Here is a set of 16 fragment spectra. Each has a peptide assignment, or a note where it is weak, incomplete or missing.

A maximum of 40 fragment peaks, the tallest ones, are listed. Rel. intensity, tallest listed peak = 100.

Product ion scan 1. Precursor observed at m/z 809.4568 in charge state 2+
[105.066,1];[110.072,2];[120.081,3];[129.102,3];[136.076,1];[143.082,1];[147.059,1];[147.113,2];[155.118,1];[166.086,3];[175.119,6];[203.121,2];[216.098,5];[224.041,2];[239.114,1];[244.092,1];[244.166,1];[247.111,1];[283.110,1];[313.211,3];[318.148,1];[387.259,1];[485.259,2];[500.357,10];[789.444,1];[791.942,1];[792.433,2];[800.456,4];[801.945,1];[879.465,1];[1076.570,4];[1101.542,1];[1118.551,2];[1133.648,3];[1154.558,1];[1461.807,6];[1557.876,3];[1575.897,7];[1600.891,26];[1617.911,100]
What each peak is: 175.119 y1 +R, 500.357 y4 +IVL, 1133.648 y9, 1461.807 y12 +RGD, 313.211 b2 +RR, 485.259 b4 +GD, 1118.551 b9, 1101.542 b9-NH3, 800.456 precursor-H2O 2+, 1617.911 precursor, 136.076 Y immonium
Suggested sequence: RRGDLYELDIVLR (prob. 0.90)
Monoisotopic mass: 1616.8998 Da; Protein match: Galactose-1-phosphate uridylyltransferase (galT, P39575)

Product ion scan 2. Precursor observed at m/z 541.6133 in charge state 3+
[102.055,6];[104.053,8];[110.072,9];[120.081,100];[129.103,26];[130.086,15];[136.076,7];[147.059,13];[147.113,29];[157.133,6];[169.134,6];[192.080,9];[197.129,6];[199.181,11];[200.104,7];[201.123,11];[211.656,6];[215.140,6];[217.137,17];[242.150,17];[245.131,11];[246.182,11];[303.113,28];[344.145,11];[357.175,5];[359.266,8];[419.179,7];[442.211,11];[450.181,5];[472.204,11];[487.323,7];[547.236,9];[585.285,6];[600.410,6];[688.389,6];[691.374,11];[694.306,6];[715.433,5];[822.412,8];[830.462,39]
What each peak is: 147.113 y1 +K, 246.182 y2 +V, 359.266 y3 +I, 487.323 y4 +Q, 600.410 y5 +I, 715.433 y6 +D, 830.462 y7 +D, 245.131 b2 +IM, 419.179 b3 +C[+71.0371], 547.236 b4 +Q, 694.306 b5 +F, 129.103 y1-H2O, 130.086 y1-NH3, 217.137 a2, 242.150 int IQ, 303.113 int C[+71.0371]Q, 344.145 int DDI, 357.175 int DIQ, 450.181 int C[+71.0371]QF, 472.204 int DDIQ, 104.053 M immonium, 120.081 F immonium
Suggested sequence: IMC[+71.0371]QFVDDIQIVK (prob. 0.90)
Protein match: GTP pyrophosphokinase YjbM (yjbM, O31611)

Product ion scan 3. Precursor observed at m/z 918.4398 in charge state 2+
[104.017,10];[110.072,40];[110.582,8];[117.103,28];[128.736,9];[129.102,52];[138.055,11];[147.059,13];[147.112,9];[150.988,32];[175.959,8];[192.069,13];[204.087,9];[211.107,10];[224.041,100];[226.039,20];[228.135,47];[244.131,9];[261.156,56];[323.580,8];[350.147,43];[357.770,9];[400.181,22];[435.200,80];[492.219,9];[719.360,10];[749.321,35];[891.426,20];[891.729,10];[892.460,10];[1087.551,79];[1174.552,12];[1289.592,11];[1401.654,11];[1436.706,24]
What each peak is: 147.112 y1 +K, 261.156 y2 +N, 435.200 y3 +C[+71.0371], 719.360 y6 +GNI, 891.426 y8 +TA, 1087.551 y10 +PV, 1436.706 y13 +PDH, 228.135 b2 +VQ, 400.181 b4 +GD, 749.321 b7 +PDH, 1174.552 b12, 1401.654 b14 +NI, 129.102 y1-H2O, 244.131 y2-NH3, 211.107 b2-NH3, 350.147 int PDH, 110.072 H immonium
Suggested sequence: VQGDPDHPVTAGNIC[+71.0371]NK (prob. 0.90)
Protein match: Probable oxidoreductase YoaE (yoaE, C0SP82)

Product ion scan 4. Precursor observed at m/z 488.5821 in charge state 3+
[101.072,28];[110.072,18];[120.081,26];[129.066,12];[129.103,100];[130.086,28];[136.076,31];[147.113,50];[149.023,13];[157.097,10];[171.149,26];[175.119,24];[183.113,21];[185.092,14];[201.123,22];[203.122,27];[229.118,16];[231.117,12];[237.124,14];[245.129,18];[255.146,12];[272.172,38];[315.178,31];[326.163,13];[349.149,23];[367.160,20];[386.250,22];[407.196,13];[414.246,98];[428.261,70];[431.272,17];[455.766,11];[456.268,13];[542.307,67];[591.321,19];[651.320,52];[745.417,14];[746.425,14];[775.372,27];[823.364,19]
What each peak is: 147.113 y1 +K, 407.196 y3 +ME, 651.320 y5 +PF, 326.163 y5 2+, 823.364 y7 +GD, 315.178 b3 +RSA, 414.246 b4 +V, 542.307 b5 +Q, 129.103 y1-H2O, 130.086 y1-NH3, 386.250 a4, 101.072 Q immonium, 120.081 F immonium
Suggested sequence: RSAVQVGDPFMEK (prob. 0.99)
Monoisotopic mass: 1462.7238 Da; Protein match: Phosphoribosylformylglycinamidine synthase subunit PurL (purL, P12042)

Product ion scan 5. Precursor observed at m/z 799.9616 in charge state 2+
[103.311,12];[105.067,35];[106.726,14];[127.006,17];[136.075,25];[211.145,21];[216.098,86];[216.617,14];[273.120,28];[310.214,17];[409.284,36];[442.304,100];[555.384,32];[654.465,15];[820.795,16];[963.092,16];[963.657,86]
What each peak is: 442.304 y4, 555.384 y5 +L, 654.465 y6 +V, 963.657 y9 +PIV, 216.098 b2 +SQ, 273.120 b3 +G, 211.145 int PI, 310.214 int PIV, 409.284 int PIVV
Suggested sequence: SQGSEFPIVVLPVVK (prob. 0.90)
Monoisotopic mass: 1597.9079 Da; Protein match: ATP-dependent RecD2 DNA helicase (recD2, O34481)

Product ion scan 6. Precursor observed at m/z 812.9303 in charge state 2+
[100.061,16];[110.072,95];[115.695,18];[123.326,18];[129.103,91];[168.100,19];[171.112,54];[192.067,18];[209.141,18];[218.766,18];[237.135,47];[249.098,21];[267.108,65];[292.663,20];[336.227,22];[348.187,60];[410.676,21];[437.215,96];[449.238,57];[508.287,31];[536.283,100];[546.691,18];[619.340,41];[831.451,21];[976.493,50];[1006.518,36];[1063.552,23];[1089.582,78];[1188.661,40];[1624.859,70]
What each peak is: 348.187 y3 +SNK, 449.238 y4 +T, 619.340 y6 +GI, 976.493 y9 +DEI, 1089.582 y10 +L, 1188.661 y11 +V, 171.112 b2 +VA, 437.215 b4 +EH, 536.283 b5 +V, 1006.518 b9, 1063.552 b10 +G, 129.103 y1-H2O, 508.287 a5, 1624.859 precursor, 209.141 int HV-CO, 237.135 int HV, 249.098 int EH-H2O, 267.108 int EH, 110.072 H immonium
Suggested sequence: VAEHVLDEIGITSNK (prob. 0.99)
Monoisotopic mass: 1623.8468 Da; Protein match: Serine hydroxymethyltransferase (glyA, P39148)

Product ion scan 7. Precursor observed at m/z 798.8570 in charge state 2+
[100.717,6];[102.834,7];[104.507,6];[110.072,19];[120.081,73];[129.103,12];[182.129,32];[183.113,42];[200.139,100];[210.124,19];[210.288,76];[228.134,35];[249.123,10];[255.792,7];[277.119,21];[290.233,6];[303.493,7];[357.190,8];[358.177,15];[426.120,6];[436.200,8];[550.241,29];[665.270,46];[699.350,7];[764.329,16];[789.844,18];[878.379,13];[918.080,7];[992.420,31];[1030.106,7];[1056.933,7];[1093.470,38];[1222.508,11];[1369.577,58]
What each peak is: 436.200 y3 +C[+71.0371]SR, 550.241 y4 +N, 665.270 y5 +D, 764.329 y6 +V, 878.379 y7 +N, 992.420 y8 +N, 1093.470 y9 +T, 1222.508 y10 +E, 1369.577 y11 +F, 228.134 b2 +QV, 210.124 b2-H2O, 357.190 b3-H2O, 358.177 b3-NH3, 200.139 a2, 789.844 precursor-H2O 2+, 249.123 int FE-CO, 277.119 int FE, 120.081 F immonium
Suggested sequence: QVFETNNVDNC[+71.0371]SR (prob. 0.90)
Protein match: Putative formate dehydrogenase YrhE (yrhE, Q795Y4)

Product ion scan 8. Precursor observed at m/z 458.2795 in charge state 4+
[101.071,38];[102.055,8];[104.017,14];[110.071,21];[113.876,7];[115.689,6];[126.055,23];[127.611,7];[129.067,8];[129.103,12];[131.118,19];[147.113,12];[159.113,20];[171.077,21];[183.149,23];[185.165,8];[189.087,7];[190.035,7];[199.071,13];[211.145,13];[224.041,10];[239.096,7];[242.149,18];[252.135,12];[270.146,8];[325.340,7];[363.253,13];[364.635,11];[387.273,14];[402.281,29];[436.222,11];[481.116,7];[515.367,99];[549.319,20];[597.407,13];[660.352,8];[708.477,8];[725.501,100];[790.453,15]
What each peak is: 147.113 y1 +K, 402.281 y3 +VR, 515.367 y4 +I, 725.501 y6 +PL, 363.253 y6 2+, 129.103 y1-H2O, 708.477 y6-NH3, 199.071 b2-H2O, 102.055 a1, 189.087 a2, 183.149 int PL-CO, 211.145 int PL, 242.149 int LQ, 101.071 Q immonium, 110.071 H immonium
Suggested sequence: ESVLQHGILQPLIVRK (prob. 0.90)
Monoisotopic mass: 1829.0887 Da; Protein match: Stage 0 sporulation protein J (spo0J, P26497)

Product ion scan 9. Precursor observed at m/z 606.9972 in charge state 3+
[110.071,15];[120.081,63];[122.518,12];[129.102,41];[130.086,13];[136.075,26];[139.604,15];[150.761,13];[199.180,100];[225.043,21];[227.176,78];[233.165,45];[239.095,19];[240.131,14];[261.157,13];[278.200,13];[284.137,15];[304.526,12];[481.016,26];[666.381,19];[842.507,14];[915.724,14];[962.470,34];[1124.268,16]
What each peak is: 962.470 y9, 227.176 b2 +IL, 129.102 y1-H2O, 130.086 y1-NH3, 199.180 a2, 120.081 F immonium
Suggested sequence: ILFIGDVVGSPGRDM[Oxidation]VK (prob. 0.60); alternatively another sequence or form (prob. 0.40)

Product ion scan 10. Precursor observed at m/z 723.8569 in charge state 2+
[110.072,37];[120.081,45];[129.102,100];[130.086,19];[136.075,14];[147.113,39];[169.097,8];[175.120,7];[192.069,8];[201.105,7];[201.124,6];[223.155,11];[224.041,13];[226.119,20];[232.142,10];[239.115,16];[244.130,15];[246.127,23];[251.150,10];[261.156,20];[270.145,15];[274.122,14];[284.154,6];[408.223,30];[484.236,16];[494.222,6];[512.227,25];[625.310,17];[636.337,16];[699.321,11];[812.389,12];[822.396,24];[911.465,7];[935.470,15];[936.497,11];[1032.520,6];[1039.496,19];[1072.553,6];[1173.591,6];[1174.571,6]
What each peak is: 147.113 y1 +K, 261.156 y2 +N, 408.223 y3 +F, 636.337 y5 +LD, 822.396 y7 +AD, 935.470 y8 +I, 1072.553 y9 +H, 1173.591 y10 +T, 274.122 b2 +VC[+71.0371], 512.227 b4 +TH, 625.310 b5 +I, 1039.496 b9, 129.102 y1-H2O, 130.086 y1-NH3, 244.130 y2-NH3, 494.222 b4-H2O, 246.127 a2, 484.236 a4, 223.155 int HI-CO, 239.115 int TH, 251.150 int HI, 110.072 H immonium, 120.081 F immonium
Suggested sequence: VC[+71.0371]THIADLDFNK (prob. 0.90)
Protein match: Uncharacterized ABC transporter ATP-binding protein YkpA (ykpA, O31716)

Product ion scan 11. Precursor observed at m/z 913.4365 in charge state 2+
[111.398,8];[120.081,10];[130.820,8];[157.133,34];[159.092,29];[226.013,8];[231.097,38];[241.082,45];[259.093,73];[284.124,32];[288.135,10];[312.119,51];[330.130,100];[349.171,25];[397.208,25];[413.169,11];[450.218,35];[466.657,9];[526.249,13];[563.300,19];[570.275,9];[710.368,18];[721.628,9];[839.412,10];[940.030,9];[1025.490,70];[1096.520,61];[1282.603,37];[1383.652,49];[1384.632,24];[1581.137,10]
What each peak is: 349.171 y3 +SDK, 450.218 y4 +T, 563.300 y5 +L, 710.368 y6 +F, 839.412 y7 +E, 1025.490 y8 +W, 1096.520 y9 +A, 1282.603 y10 +W, 1383.652 y11 +T, 259.093 b2 +EE, 330.130 b3 +A, 241.082 b2-H2O, 312.119 b3-H2O, 526.249 b5-H2O, 231.097 a2, 288.135 int TW, 120.081 F immonium, 159.092 W immonium
Suggested sequence: EEAITWAWEFLTSDK (prob. 0.99)
Monoisotopic mass: 1824.8570 Da; Protein match: Alanine--tRNA ligase (alaS, O34526)

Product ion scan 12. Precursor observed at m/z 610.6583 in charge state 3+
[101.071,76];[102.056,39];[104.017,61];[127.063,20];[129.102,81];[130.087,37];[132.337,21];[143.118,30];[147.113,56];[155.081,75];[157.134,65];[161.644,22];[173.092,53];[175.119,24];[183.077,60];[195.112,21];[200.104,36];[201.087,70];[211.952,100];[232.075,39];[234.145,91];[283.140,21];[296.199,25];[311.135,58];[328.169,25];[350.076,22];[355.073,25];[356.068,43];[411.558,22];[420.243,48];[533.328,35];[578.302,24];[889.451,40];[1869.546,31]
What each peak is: 147.113 y1 +K, 234.145 y2 +S, 420.243 y4 +SV, 533.328 y5 +I, 201.087 b2 +EA, 129.102 y1-H2O, 130.087 y1-NH3, 183.077 b2-H2O, 311.135 b3-H2O, 102.056 a1, 173.092 a2, 101.071 Q immonium
Suggested sequence: EAQQIREEAEIISVSK (prob. 0.90)
Monoisotopic mass: 1828.9531 Da; Protein match: Septum site-determining protein MinC (minC, Q01463)

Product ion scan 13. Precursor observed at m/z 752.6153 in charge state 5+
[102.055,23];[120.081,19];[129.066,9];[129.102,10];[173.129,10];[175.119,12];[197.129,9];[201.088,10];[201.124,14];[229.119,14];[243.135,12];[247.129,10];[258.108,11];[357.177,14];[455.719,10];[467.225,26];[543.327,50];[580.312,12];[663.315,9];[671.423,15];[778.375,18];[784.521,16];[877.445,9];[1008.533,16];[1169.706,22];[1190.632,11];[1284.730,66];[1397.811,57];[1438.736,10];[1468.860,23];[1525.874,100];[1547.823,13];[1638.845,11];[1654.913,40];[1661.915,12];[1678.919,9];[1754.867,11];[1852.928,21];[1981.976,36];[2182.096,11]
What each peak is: 175.119 y1 +R, 543.327 y5, 671.423 y6 +K, 1169.706 y11, 1284.730 y12 +D, 1397.811 y13 +I, 1468.860 y14 +A, 1525.874 y15 +G, 1654.913 y16 +E, 1678.919 b15, 467.225 b5-NH3, 580.312 b6-NH3, 1547.823 b14-H2O, 129.066 int AG, 173.129 int SL-CO, 201.088 int AE, 201.124 int SL, 229.119 int ID, 243.135 int EL, 258.108 int GAE, 357.177 int GAID, 102.055 E immonium, 120.081 F immonium
Suggested sequence: QAGNIILFIDELHTLIGAGGAEGAIDASNILKPSLAR (prob. 0.90)
Monoisotopic mass: 3758.0367 Da; Protein match: Negative regulator of genetic competence ClpC/MecB (clpC, P37571)

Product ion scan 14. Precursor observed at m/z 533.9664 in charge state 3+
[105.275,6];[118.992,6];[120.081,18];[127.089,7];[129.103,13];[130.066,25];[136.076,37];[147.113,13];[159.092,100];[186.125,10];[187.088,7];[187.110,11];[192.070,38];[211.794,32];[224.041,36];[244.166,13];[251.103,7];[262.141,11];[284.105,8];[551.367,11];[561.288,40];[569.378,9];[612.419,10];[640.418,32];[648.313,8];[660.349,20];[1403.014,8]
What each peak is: 147.113 y1 +K, 262.141 y2 +D, 561.288 y5 +GEI, 569.378 b5, 640.418 b6 +A, 129.103 y1-H2O, 127.089 b2-NH3 2+, 551.367 b5-H2O, 612.419 a6, 159.092 W immonium
Suggested sequence: RLIVSAWNVGEIDK (prob. 0.90)
Monoisotopic mass: 1598.8780 Da; Protein match: Thymidylate synthase 2 (thyA2, P11044)

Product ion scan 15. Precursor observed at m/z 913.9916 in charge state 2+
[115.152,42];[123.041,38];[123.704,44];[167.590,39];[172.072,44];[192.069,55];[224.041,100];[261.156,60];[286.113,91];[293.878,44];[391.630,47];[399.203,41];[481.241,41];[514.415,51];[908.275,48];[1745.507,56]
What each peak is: 261.156 y2 +NK, 172.072 b2 +NG, 286.113 b3 +N, 399.203 b4 +L, 481.241 b5-NH3
Suggested sequence: NGNLVLVTHYDVQLNK (prob. 0.90)
Monoisotopic mass: 1825.9686 Da; Protein match: Poly(glycerol-phosphate) alpha-glucosyltransferase (tagE, P13484)

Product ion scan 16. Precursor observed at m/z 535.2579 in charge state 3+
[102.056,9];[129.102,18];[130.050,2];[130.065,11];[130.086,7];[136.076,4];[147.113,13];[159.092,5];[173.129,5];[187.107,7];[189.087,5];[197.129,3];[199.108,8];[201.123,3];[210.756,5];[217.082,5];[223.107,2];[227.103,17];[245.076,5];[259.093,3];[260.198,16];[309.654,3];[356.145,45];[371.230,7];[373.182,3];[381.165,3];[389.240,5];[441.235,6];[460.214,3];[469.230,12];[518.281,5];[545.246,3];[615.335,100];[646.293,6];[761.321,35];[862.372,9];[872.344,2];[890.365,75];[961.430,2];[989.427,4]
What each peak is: 147.113 y1 +K, 260.198 y2 +I, 389.240 y3 +E, 518.281 y4 +E, 615.335 y5 +P, 217.082 b2 +SE, 373.182 b3 +R, 460.214 b4 +S, 646.293 b5 +W, 761.321 b6 +D, 381.165 b6 2+, 890.365 b7 +E, 989.427 b8 +V, 129.102 y1-H2O, 130.086 y1-NH3, 371.230 y3-H2O, 189.087 a2, 862.372 a7, 197.129 int VP, 199.108 int PE-CO, 227.103 int PE, 245.076 int DE, 259.093 int EE, 356.145 int PEE, 469.230 int PEEI, 545.246 int RSWD, 102.056 E immonium, 159.092 W immonium
Suggested sequence: SERSWDEVPEEIK (prob. 0.99)
Monoisotopic mass: 1602.7526 Da; Protein match: Iron-sulfur cluster assembly protein SufB (sufB, O32162)

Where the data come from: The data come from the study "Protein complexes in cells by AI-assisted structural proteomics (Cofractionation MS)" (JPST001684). Sample species: Bacillus subtilis subsp. subtilis str. 168. Digestion protease: trypsin. The instrument was Q Exactive.